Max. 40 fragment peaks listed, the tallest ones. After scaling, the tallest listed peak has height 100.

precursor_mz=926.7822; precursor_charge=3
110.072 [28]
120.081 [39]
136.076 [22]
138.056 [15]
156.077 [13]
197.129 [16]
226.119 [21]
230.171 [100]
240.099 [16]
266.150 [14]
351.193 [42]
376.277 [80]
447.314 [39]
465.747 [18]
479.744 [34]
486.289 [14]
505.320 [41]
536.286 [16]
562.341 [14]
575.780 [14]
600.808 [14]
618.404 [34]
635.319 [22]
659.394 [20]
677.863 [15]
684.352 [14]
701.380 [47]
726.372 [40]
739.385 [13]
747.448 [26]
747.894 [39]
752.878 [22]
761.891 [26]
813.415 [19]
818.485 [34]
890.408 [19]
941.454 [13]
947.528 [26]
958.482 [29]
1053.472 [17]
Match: (tmt)-RAEDQELES(ph)LS(ph)AIEAELEK(tmt)
Certainty: almost certain, 99%
Other candidates: -
Modifications: a TMT 6/10/11-plex tag on the N-terminus, phosphorylation on S9, phosphorylation on S11 and a TMT 6/10/11-plex tag on K19 | Molecular formula: C106[13C]8H192N26[15N]2O47P2 | Theoretical neutral mass: 2777.3179 Da | Mass error: +2.5 ppm | Share of listed intensity explained: 53% | Protein match: Chromogranin-A (Chga, P26339) | Organism: Mus musculus | Precursor neutral mass: 2777.325 Da | Order not fixed by the main ion series: R1-D4, Q5-E6, S9-I13
Peak assignments: 230.17 = whole tag, 351.19 = b4²⁺, 376.28 = y1, 479.74 = b6²⁺, 505.32 = y2, 536.29 = b7²⁺, 600.81 = b8²⁺, 618.40 = y3, 635.32 = b9-H3PO4²⁺, 684.35 = b4-NH3, 701.38 = b4, 747.45 = y4, 818.49 = y5, 941.45 = b6-NH3, 947.53 = y6, 958.48 = b6

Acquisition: The sample was obtained from Mus musculus. Recorded for this sample: strain: C57BL/6J; material: pancreatic islets.